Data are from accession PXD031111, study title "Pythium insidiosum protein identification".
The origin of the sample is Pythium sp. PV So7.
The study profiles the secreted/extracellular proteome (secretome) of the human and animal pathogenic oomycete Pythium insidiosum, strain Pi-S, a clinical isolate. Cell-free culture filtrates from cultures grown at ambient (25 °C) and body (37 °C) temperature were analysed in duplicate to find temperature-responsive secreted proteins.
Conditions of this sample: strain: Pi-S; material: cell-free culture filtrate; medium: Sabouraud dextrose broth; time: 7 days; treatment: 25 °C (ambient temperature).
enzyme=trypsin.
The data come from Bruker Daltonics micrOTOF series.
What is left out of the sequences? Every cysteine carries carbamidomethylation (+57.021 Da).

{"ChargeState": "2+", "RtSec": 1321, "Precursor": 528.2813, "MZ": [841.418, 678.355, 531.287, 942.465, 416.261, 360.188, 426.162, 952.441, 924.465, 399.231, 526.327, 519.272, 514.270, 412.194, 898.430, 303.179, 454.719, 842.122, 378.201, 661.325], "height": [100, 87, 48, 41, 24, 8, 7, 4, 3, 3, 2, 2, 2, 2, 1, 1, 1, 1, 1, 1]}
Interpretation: LTYFDIAGR
Assignment confidence: confident
Chemical formula: C49H74N12O14
Calculated mass: 1054.5447 Da
Precursor mass error: +3.1 ppm
Matched intensity: 95%
Backbone bonds with an ion: 6 of 8
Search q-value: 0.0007
Protein: Glutathione S-transferase (P43SY_012040, A0AAD5Q054)
Order taken from the database: A7-R9
Marked peaks: {"303.18": "y3", "360.19": "b3-H2O", "378.20": "b3", "399.23": "y4-NH3", "416.26": "y4", "426.16": "internal YFD", "519.27": "p-H2O(2+)", "531.29": "y5", "661.33": "y6-NH3", "678.36": "y6", "841.42": "y7", "942.47": "y8"}